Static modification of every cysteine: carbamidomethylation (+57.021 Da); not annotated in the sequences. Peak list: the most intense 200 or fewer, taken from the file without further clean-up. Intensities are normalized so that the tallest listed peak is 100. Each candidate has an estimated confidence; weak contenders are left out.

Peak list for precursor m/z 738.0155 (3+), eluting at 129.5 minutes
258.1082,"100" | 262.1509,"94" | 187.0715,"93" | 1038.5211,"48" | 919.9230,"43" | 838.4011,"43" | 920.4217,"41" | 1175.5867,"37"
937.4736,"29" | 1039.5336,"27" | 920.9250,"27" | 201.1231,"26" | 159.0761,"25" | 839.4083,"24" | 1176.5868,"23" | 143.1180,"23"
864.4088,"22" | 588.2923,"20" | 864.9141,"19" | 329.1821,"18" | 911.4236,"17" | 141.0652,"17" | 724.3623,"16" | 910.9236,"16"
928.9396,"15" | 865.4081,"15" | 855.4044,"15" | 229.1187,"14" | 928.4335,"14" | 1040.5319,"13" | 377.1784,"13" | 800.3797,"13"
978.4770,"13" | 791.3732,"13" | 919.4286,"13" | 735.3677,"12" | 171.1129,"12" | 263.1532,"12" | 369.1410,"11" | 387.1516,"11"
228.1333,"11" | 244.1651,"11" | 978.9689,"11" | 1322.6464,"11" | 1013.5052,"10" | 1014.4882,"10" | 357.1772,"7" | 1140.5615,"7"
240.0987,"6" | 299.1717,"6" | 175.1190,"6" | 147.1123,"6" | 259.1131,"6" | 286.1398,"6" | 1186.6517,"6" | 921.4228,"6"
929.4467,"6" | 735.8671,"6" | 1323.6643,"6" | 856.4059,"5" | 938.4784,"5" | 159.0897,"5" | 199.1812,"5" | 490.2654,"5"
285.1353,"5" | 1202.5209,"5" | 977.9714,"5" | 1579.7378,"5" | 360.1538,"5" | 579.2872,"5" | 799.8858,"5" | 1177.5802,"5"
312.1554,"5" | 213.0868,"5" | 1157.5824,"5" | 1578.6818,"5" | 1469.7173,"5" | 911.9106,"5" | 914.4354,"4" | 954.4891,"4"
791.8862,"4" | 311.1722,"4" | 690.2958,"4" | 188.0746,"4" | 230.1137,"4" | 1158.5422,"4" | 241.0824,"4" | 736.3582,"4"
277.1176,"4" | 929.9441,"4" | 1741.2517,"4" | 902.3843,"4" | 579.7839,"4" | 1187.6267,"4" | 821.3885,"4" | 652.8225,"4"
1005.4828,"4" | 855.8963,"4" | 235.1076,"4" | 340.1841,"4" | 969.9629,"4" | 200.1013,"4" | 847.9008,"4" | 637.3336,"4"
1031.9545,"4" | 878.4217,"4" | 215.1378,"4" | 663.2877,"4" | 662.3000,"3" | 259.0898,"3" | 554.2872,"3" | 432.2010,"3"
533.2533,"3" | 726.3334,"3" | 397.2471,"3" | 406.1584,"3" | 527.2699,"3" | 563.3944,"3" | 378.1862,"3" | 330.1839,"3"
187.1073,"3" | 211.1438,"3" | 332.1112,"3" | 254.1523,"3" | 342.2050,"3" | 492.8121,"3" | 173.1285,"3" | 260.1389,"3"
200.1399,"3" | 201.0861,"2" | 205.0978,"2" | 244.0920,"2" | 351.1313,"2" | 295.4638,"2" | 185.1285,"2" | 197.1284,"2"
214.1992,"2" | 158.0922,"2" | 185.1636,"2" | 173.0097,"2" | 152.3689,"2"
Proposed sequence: GEAVQEEFFHTVNSFIDSR [confident]
Formula: C98H142N26O33; Monoisotopic mass: 2211.0233 Da; Matched intensity: 77%; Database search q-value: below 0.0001; Protein: Chromosomal replication initiator protein DnaA (dnaA, Q6MRS1); Position in protein: 245-263
Peak assignments: 175.1190 [y1], 262.1509 [y2], 377.1784 [y3], 490.2654 [y4], 637.3336 [y5], 724.3623 [y6], 838.4011 [y7], 937.4736 [y8], 1038.5211 [y9], 1175.5867 [y10], 588.2923 [y10++], 1322.6464 [y11], 1469.7173 [y12], 735.3677 [y12++], 799.8858 [y13++], 864.4088 [y14++], 928.4335 [y15++], 977.9714 [y16++], 187.0715 [b2], 258.1082 [b3], 357.1772 [b4], 158.0922 [y1-NH3], 360.1538 [y3-NH3], 821.3885 [y7-NH3], 1157.5824 [y10-H2O], 1158.5422 [y10-NH3], 579.2872 [y10-H2O++], 652.8225 [y11-H2O++], 791.3732 [y13-NH3++], 855.4044 [y14-H2O++], 919.4286 [y15-H2O++], 919.9230 [y15-NH3++], 240.0987 [b3-H2O], 159.0761 [a2], 230.1137 [a3], 329.1821 [a4], 143.1180 [int AV-CO], 171.1129 [int AV], 173.1285 [int TV-CO], 200.1399 [int VQ-CO], 201.0861 [int EA], 201.1231 [int TV], 228.1333 [int VQ], 229.1187 [int ID], 235.1076 [int SF], 277.1176 [int EF], 285.1353 [int FH], 299.1717 [int AVQ], 369.1410 [int QEE-H2O], 387.1516 [int QEE], 406.1584 [int EEF], 432.2010 [int FFH], 533.2533 [int FFHT], 188.0746 [b2 isotope], 259.1131 [b3 isotope], 263.1532 [y2 isotope], 330.1839 [a4 isotope], 579.7839 [y10-H2O++ isotope], 735.8671 [y12++ isotope], 839.4083 [y7 isotope], 864.9141 [y14++ isotope], 865.4081 [y14++ 2nd isotope], 920.4217 [y15-NH3++ isotope], 920.9250 [y15-NH3++ 2nd isotope], 921.4228 [y15-NH3++ 3rd isotope], 928.9396 [y15++ isotope], 929.4467 [y15++ 2nd isotope], 929.9441 [y15++ 3rd isotope], 938.4784 [y8 isotope], 1039.5336 [y9 isotope], 1040.5319 [y9 2nd isotope], 1176.5868 [y10 isotope], 1177.5802 [y10 2nd isotope]

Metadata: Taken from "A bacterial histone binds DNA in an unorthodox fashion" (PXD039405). Experimental condition: organism: Bdellovibrio bacteriovorus; material: cells; extract: whole cell extract; method: Q Exactive, HCD, 120 min gradient. Proteins were subjected to digestion with trypsin. Ion dissociation was performed by HCD.